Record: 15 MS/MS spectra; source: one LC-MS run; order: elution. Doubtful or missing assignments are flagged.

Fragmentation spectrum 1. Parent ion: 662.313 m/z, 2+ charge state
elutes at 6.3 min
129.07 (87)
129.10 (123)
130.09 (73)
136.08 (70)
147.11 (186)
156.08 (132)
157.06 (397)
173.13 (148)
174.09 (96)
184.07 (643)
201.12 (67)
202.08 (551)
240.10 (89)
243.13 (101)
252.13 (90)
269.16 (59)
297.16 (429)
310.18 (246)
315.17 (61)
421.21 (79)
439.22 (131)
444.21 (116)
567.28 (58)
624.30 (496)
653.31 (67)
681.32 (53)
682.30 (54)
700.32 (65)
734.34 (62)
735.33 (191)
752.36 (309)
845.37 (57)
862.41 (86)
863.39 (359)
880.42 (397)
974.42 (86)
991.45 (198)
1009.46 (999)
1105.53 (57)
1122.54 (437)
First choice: (+57.02)-GSIEQQGQEYK
Confidence: 70%
Peak identities:
m/z 1009.46: y8
m/z 184.07: b2-H2O
m/z 202.08: b2
m/z 624.30: y5
m/z 1122.54: y9
m/z 297.16: b3-H2O
m/z 880.42: y7
m/z 863.39: y7-NH3
m/z 752.36: y6
m/z 310.18: y2
m/z 991.45: y8-H2O
m/z 735.33: y6-NH3
m/z 147.11: y1
m/z 173.13: internal-SI-CO
m/z 439.22: y3
m/z 129.10: y1-H2O
m/z 444.21: b4
m/z 243.13: internal-IE
m/z 174.09: a2
m/z 862.41: y7-H2O
m/z 421.21: y3-H2O
m/z 130.09: y1-NH3
m/z 136.08: immonium Y
m/z 653.31: p-H2O++
m/z 201.12: internal-SI
m/z 734.34: y6-H2O
m/z 315.17: b3
m/z 567.28: y4

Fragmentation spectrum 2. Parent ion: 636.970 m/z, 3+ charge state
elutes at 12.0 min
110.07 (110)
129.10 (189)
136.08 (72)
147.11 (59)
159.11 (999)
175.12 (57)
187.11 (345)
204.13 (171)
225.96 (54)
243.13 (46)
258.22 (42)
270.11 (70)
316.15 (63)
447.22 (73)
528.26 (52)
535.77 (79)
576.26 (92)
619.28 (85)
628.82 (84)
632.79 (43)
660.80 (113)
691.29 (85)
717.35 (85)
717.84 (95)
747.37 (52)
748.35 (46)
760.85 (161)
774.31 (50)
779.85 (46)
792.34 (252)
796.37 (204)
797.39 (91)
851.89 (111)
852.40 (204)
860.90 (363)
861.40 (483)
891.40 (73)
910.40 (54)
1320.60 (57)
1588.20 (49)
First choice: SVEASIGDKEVTDEGGEGK as its M+2 isotope
Confidence: 99%
Peak identities:
m/z 159.11: a2
m/z 861.40: y17++ iso1
m/z 860.90: y17++
m/z 187.11: b2
m/z 792.34: y8
m/z 796.37: y16++
m/z 852.40: b17++
m/z 129.10: y1-H2O
m/z 204.13: y2
m/z 760.85: y15++
m/z 660.80: y13++
m/z 851.89: y17-H2O++
m/z 576.26: y6
m/z 691.29: y7
m/z 717.35: y14++
m/z 891.40: y9
m/z 447.22: y5
m/z 316.15: b3
m/z 147.11: y1
m/z 1320.60: y13

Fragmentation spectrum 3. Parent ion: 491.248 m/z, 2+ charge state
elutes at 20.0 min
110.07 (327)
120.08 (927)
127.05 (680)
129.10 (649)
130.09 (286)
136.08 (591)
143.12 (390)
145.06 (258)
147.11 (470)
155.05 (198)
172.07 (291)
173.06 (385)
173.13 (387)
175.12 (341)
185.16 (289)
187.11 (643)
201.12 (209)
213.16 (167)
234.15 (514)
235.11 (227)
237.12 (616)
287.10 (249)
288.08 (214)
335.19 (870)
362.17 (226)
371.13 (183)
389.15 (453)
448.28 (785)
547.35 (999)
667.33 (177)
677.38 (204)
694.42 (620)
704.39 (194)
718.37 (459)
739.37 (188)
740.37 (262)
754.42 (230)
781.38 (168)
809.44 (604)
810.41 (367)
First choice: GN(+0.98)DFVITSK
Confidence: 95%
Peak identities:
m/z 547.35: y5
m/z 120.08: immonium F
m/z 335.19: y3
m/z 448.28: y4
m/z 129.10: y1-H2O
m/z 694.42: y6
m/z 809.44: y7
m/z 234.15: y2
m/z 147.11: y1
m/z 173.06: b2
m/z 185.16: internal-VI-CO
m/z 130.09: y1-NH3
m/z 145.06: a2
m/z 362.17: internal-DFV
m/z 288.08: b3
m/z 155.05: b2-H2O
m/z 213.16: internal-VI

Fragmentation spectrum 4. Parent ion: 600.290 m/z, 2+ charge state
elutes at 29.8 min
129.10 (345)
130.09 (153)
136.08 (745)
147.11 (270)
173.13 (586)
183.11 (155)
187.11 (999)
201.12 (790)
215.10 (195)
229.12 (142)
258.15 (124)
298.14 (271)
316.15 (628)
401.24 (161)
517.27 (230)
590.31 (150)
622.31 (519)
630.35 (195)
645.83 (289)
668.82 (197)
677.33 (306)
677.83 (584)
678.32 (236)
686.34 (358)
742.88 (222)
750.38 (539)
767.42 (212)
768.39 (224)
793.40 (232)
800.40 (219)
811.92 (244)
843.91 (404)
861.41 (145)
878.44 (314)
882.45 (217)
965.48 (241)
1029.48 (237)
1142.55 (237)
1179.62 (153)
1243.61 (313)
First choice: TGYQN(+0.98)ELAFR
Confidence: 55%
Peak identities:
m/z 136.08: immonium Y
m/z 750.38: y6
m/z 878.44: y7
m/z 861.41: y7-NH3

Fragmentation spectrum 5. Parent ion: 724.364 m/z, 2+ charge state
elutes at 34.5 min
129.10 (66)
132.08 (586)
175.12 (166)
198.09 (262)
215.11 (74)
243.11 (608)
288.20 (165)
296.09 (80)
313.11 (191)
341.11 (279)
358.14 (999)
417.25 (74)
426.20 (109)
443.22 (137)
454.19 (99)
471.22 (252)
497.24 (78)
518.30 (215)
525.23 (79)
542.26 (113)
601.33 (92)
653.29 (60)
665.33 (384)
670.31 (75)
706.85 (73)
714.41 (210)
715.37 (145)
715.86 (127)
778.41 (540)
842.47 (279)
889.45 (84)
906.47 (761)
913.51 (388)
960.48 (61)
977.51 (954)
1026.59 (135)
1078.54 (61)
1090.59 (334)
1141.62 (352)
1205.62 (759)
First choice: (+57.02)-GQDLAQLM(+15.99)TEIR
Confidence: 55%
Peak identities:
m/z 358.14: b3
m/z 977.51: y8
m/z 906.47: y7
m/z 1205.62: y10
m/z 243.11: b2
m/z 778.41: y6
m/z 913.51: y8-CH4SO
m/z 665.33: y5
m/z 1141.62: y10-CH4SO
m/z 1090.59: y9
m/z 842.47: y7-CH4SO
m/z 341.11: b3-NH3
m/z 471.22: b4
m/z 518.30: y4
m/z 714.41: y6-CH4SO
m/z 175.12: y1
m/z 288.20: y2
m/z 443.22: a4
m/z 1026.59: y9-CH4SO
m/z 542.26: b5
m/z 454.19: b4-NH3
m/z 601.33: y5-CH4SO
m/z 889.45: y7-NH3
m/z 525.23: b5-NH3
m/z 670.31: b6
m/z 417.25: y3
m/z 215.11: a2
m/z 960.48: y8-NH3
m/z 653.29: b6-NH3

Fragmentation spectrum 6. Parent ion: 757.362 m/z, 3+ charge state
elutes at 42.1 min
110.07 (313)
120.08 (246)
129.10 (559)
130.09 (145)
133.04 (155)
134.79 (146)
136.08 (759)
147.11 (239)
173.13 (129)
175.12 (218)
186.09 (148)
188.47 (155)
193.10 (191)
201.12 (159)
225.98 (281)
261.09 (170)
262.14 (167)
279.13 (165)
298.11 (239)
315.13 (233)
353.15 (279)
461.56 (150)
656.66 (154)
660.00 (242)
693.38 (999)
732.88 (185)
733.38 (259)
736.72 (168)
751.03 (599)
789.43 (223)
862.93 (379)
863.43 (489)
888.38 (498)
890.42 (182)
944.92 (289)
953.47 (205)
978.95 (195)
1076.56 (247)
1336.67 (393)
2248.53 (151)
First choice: QGEMVMEKPYSEATAELIDK as its M+1 isotope
Confidence: 90%
Peak identities:
m/z 136.08: immonium Y
m/z 751.03: p-H2O+++
m/z 129.10: y1-H2O
m/z 863.43: y15++ iso1
m/z 1336.67: y12
m/z 862.93: y15++
m/z 733.38: y13++ iso1
m/z 1076.56: y10
m/z 298.11: b3-NH3
m/z 147.11: y1
m/z 315.13: b3
m/z 789.43: y7
m/z 732.88: y13++
m/z 262.14: y2
m/z 186.09: b2
m/z 130.09: y1-NH3

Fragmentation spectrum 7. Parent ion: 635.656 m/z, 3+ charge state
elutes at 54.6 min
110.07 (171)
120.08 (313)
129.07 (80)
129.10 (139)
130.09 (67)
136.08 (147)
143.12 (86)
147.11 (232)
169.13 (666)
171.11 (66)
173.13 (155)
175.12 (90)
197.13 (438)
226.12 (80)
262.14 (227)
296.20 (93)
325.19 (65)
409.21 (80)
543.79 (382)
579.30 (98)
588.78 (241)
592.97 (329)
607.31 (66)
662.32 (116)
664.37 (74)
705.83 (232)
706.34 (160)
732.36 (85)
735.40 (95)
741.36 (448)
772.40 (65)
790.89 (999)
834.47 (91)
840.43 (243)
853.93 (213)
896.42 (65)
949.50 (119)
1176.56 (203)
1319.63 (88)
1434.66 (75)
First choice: GAPVVASFPH(+57.02)FYLAEDK
Confidence: 55%
Other contenders: GAPVVASFPHFYLAE(+57.02)DK (10%)
Peak identities (top candidate):
m/z 790.89: y13++
m/z 169.13: internal-PV-CO
m/z 741.36: y12++
m/z 197.13: internal-PV
m/z 592.97: y15+++
m/z 120.08: immonium F
m/z 840.43: y14++
m/z 588.78: y9++
m/z 705.83: y11++
m/z 147.11: y1
m/z 262.14: y2
m/z 1176.56: y9
m/z 110.07: immonium H
m/z 136.08: immonium Y
m/z 129.10: y1-H2O
m/z 662.32: y10++
m/z 296.20: internal-PVV
m/z 143.12: internal-VA-CO
m/z 732.36: y12-H2O++
m/z 226.12: b3
m/z 129.07: b2
m/z 130.09: y1-NH3
m/z 171.11: internal-VA
m/z 325.19: b4

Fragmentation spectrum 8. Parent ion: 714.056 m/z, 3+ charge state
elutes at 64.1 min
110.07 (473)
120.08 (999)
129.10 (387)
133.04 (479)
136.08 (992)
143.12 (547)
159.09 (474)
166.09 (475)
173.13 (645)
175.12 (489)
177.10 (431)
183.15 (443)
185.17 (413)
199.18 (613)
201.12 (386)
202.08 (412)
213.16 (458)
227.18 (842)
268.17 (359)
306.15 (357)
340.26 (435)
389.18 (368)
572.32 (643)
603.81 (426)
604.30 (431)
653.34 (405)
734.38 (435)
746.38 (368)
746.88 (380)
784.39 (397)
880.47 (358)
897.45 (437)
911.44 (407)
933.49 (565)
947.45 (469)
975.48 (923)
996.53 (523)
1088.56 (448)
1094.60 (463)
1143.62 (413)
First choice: IVNPSSGELVPLGAAGEIM(+15.99)IR as its M+1 isotope
Confidence: 90%
Peak identities:
m/z 572.32: y11++
m/z 933.49: y9
m/z 996.53: b10
m/z 175.12: y1
m/z 213.16: b2
m/z 897.45: b9
m/z 734.38: y6
m/z 185.17: a2
m/z 1143.62: y11
m/z 784.39: b8
m/z 268.17: internal-PLG

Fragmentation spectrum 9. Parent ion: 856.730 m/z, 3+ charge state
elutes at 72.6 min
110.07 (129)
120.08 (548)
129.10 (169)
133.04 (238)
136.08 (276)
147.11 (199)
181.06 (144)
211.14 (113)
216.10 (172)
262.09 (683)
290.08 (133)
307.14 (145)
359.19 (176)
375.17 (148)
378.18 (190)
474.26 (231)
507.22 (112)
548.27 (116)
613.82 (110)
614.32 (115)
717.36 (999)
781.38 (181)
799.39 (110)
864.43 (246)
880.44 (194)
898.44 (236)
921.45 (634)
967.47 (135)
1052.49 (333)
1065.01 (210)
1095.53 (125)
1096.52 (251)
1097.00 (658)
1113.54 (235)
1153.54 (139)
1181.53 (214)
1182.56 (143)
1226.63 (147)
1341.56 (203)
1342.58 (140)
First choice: APVLDDSTVSQLC(+57.02)EMGFPLEAC(+57.02)K as its M+1 isotope
Confidence: 99%
Peak identities:
m/z 717.36: y6
m/z 262.09: internal-C(+57.02)E-CO
m/z 921.45: y8
m/z 120.08: immonium F
m/z 1052.49: y9
m/z 1096.52: b11-NH3
m/z 864.43: y7
m/z 133.04: immonium C(cam)
m/z 898.44: b9
m/z 1113.54: b11
m/z 1181.53: y10
m/z 1341.56: y11
m/z 147.11: y1
m/z 880.44: b9-H2O
m/z 378.18: y3
m/z 781.38: b8-H2O
m/z 359.19: y6++
m/z 216.10: internal-SQ
m/z 129.10: y1-H2O
m/z 1226.63: b12
m/z 307.14: y2
m/z 967.47: b10-H2O
m/z 290.08: internal-C(+57.02)E
m/z 1095.53: b11-H2O
m/z 211.14: internal-PL
m/z 507.22: y4
m/z 799.39: b8

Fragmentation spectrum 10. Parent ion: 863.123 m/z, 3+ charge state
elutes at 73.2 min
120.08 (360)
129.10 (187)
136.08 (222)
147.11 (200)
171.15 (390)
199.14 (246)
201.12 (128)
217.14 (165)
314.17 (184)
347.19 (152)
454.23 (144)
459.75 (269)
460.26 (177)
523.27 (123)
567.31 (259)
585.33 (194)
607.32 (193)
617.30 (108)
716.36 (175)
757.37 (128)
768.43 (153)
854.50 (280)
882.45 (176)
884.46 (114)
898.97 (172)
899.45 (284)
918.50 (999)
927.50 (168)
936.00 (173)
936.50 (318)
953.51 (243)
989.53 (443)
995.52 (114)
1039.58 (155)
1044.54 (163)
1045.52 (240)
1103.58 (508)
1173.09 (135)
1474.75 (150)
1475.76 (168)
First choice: VVDASIMPSIVSGNLNAPTIM(+15.99)IAEK as its M+1 isotope
Confidence: 90%
Peak identities:
m/z 918.50: y8
m/z 1103.58: y10
m/z 989.53: y9
m/z 171.15: a2
m/z 936.50: y18++ iso1
m/z 854.50: y8-CH4SO
m/z 459.75: y8++
m/z 567.31: b6-H2O
m/z 199.14: b2
m/z 147.11: y1
m/z 585.33: b6
m/z 607.32: y5
m/z 129.10: y1-H2O
m/z 314.17: b3
m/z 716.36: b7
m/z 936.00: y18++
m/z 1475.76: y14 iso1
m/z 927.50: y18-NH3++
m/z 1039.58: y10-CH4SO
m/z 347.19: y3
m/z 1474.75: y14
m/z 454.23: b5-H2O
m/z 201.12: internal-SI
m/z 995.52: b10-H2O

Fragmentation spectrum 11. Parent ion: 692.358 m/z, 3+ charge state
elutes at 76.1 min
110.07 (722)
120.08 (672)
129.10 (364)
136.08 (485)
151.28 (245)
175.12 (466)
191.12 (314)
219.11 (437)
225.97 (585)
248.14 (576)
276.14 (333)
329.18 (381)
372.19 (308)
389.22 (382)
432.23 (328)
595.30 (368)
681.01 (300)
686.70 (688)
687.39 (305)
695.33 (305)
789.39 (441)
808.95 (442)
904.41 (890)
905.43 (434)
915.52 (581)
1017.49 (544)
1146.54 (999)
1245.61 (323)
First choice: QFLLTNLVELN(+0.98)GHYAWR
Confidence: 99%
Peak identities:
m/z 1146.54: y9
m/z 904.41: y7
m/z 110.07: immonium H
m/z 686.70: p-NH3+++
m/z 120.08: immonium F
m/z 248.14: a2
m/z 1017.49: y8
m/z 136.08: immonium Y
m/z 175.12: y1
m/z 789.39: y6
m/z 389.22: b3
m/z 595.30: y4
m/z 276.14: b2
m/z 432.23: y3
m/z 1245.61: y10
m/z 372.19: b3-NH3

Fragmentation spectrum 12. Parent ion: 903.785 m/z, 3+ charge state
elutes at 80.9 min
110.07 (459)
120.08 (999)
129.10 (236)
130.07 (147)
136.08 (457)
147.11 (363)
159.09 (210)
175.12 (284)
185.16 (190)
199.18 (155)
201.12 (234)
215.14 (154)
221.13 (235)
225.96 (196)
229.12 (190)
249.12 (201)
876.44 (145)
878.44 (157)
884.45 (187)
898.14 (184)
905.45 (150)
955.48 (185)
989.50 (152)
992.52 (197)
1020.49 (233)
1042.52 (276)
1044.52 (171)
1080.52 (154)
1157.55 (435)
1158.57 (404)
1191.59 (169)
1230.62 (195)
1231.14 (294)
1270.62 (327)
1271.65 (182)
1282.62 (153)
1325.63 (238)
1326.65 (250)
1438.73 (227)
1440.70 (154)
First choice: FTLDLTHPVEDGILDSANFESFLK as its M+1 isotope
Confidence: 90%
Peak identities:
m/z 120.08: immonium F
m/z 110.07: immonium H
m/z 1157.55: y10
m/z 147.11: y1
m/z 1270.62: y11
m/z 1042.52: y9
m/z 1325.63: b12
m/z 129.10: y1-H2O
m/z 221.13: a2
m/z 201.12: internal-LD-CO
m/z 1438.73: b13
m/z 249.12: b2
m/z 1230.62: y22++
m/z 229.12: internal-LD
m/z 884.45: y7
m/z 955.48: y8
m/z 215.14: internal-TL

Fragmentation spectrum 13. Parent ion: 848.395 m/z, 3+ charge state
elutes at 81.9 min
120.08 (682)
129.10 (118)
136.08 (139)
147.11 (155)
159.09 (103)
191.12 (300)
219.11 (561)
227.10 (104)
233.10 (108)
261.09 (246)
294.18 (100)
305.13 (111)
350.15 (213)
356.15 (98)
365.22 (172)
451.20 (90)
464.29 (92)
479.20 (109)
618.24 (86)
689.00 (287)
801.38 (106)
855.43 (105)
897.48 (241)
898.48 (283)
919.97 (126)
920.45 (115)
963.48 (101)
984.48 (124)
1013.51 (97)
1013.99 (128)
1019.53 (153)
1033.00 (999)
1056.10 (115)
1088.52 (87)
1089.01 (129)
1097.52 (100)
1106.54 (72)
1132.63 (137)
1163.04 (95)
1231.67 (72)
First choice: FAMEPEEFDSEVLH(+57.02)DFVVAFK
Confidence: 65%
Other contenders: FAMEPEEFDSEVLHD(+57.02)FVVAFK (10%)
Peak identities (top candidate):
m/z 1033.00: y17++
m/z 120.08: immonium F
m/z 219.11: b2
m/z 191.12: a2
m/z 261.09: internal-ME
m/z 350.15: b3
m/z 365.22: y3
m/z 147.11: y1
m/z 1019.53: y8
m/z 1132.63: y9
m/z 1089.01: y18-NH3++
m/z 984.48: y16++
m/z 129.10: y1-H2O
m/z 479.20: b4
m/z 233.10: internal-ME-CO
m/z 855.43: y14++
m/z 227.10: internal-EP
m/z 1097.52: y18++
m/z 294.18: y2
m/z 356.15: internal-EPE
m/z 1163.04: y19++
m/z 464.29: y4
m/z 451.20: a4
m/z 1088.52: y18-H2O++
m/z 618.24: internal-PEEFD

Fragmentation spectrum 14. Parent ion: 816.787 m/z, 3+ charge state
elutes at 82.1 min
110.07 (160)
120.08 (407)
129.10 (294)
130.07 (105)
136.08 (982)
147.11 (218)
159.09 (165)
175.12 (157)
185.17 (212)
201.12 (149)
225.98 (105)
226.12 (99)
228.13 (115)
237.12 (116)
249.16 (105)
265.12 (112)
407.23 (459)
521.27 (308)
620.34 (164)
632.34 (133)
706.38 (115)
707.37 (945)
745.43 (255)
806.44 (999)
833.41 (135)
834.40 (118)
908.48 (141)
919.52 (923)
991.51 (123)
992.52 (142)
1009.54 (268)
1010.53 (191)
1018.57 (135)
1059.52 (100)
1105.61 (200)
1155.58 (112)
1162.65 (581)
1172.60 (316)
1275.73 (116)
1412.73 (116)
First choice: FKENLIYTYIGSVLVSVNPYK as its M+1 isotope
Confidence: 90%
Peak identities:
m/z 806.44: y7
m/z 136.08: immonium Y
m/z 707.37: y6
m/z 919.52: y8
m/z 1162.65: y11
m/z 407.23: y3
m/z 120.08: immonium F
m/z 1172.60: b9
m/z 521.27: y4
m/z 129.10: y1-H2O
m/z 1009.54: b8
m/z 745.43: b6
m/z 147.11: y1
m/z 1105.61: y10
m/z 620.34: y5
m/z 992.52: b8-NH3
m/z 908.48: b7
m/z 632.34: b5
m/z 991.51: b8-H2O
m/z 237.12: internal-YT-CO
m/z 1275.73: y12
m/z 1412.73: b12-NH3
m/z 228.13: internal-NL
m/z 265.12: internal-YT
m/z 1155.58: b9-NH3

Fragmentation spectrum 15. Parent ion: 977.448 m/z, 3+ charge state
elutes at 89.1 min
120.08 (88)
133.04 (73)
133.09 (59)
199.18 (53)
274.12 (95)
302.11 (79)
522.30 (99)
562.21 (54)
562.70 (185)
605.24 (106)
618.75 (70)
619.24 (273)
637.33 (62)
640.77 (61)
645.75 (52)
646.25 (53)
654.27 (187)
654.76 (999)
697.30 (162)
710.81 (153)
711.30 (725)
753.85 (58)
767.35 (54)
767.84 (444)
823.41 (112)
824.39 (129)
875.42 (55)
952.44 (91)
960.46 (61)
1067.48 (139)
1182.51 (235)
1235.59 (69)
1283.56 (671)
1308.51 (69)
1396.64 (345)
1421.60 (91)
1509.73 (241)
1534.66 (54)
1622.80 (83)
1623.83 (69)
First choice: DWC(+57.02)N(+0.98)GHESHLAILITDDEWDFVTR
Confidence: 80%
Peak identities:
m/z 654.76: b11++
m/z 711.30: b12++
m/z 1283.56: y10
m/z 767.84: b13++
m/z 1396.64: y11
m/z 619.24: b10++
m/z 1509.73: y12
m/z 1182.51: y9
m/z 562.70: b9++
m/z 1067.48: y8
m/z 824.39: b14++
m/z 823.41: y6
m/z 522.30: y4
m/z 274.12: a2
m/z 952.44: y7
m/z 1421.60: b12
m/z 120.08: immonium F
m/z 1622.80: y13
m/z 302.11: b2
m/z 133.04: immonium C(cam)
m/z 1308.51: b11
m/z 637.33: y5
m/z 646.25: b11-NH3++
m/z 645.75: b11-H2O++

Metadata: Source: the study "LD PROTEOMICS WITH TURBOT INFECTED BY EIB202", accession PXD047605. Sample source (organism): Scophthalmus maximus. Recorded for this sample: material: liver lipid droplets; time: 48 hours post-injection; treatment: PBS injection (control). For digestion, trypsin was used. Instrument: Q Exactive HF, HCD.